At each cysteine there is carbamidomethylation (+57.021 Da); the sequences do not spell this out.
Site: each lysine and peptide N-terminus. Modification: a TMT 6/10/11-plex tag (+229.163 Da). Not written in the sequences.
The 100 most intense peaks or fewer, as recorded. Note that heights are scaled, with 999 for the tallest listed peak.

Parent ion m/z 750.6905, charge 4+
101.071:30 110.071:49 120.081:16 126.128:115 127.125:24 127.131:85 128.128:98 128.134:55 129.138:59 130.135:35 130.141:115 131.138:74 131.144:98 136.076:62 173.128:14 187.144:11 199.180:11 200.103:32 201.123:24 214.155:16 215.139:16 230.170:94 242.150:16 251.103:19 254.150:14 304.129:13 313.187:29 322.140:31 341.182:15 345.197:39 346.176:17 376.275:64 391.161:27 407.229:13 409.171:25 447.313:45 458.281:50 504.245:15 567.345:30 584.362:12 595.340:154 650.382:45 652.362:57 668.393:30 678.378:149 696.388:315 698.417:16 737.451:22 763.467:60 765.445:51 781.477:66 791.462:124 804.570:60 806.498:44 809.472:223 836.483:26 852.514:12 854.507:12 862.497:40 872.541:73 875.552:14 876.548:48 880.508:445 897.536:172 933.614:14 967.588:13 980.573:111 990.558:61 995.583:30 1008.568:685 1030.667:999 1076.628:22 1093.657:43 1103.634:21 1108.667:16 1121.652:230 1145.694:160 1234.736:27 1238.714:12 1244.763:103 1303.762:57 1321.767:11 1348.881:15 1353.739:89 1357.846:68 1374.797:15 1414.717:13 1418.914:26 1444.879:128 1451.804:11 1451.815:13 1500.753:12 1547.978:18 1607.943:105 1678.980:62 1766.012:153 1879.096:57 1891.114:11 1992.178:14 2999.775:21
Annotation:
ion	m/z
y1	376.275
y2	447.313
y3	804.570
y4	933.614
y5	1030.667
y6	1145.694
y7	1244.763
y8	1357.846
y9	1444.879
y10	1607.943
y11	1678.980
y12	1766.012
y13	1879.096
y14	1992.178
b1	345.197
b2	458.281
b3	595.340
b4	696.388
b5	809.472
b6	880.508
b7	1008.568
b8	1121.652
b9	1234.736
b10	1321.767
b4-H2O	678.378
b5-H2O	791.462
b6-H2O	862.497
b7-H2O	990.558
b8-H2O	1103.634
b10-H2O	1303.762
b11-H2O	1374.797
a3	567.345
a4	668.393
a5	781.477
a6	852.514
a7	980.573
a8	1093.657
internal IS-CO	173.128
internal TL-CO	187.144
internal AQ	200.103
internal IS	201.123
internal QL-CO	214.155
internal TL	215.139
internal QL	242.150
internal YS	251.103
internal SAY-H2O	304.129
internal LAQ	313.187
internal SAY	322.140
internal SAYS	409.171
internal PEK	584.362
Imm-Q	101.071
Imm-H	110.071
Imm-Y	136.076
whole tag	230.170
reporter	126.128
reporter	127.125
reporter	127.131
reporter	128.128
reporter	128.134
reporter	129.138
reporter	130.135
reporter	130.141
reporter	131.138
reporter	131.144
Call: DIHTLAQLISAYSLVDPEKAK
Assignment confidence: firm, 99%
Monoisotopic mass: 2998.7312 Da
Explained intensity: 85%
Cleavages seen: 20 of 20
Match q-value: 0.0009
Protein match: Signal recognition particle subunit SRP72 (SRP72, O76094)
Residues: 480-500
Taxon: Homo sapiens
Precursor neutral mass: 2998.733 Da
Residues whose order the peaks leave open: none

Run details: Biological source: Homo sapiens. The sample was digested using trypsin. MS/MS acquired on Q Exactive HF-X. Fragment m/z values are singly charged equivalents where a charge could be assigned, and as recorded otherwise.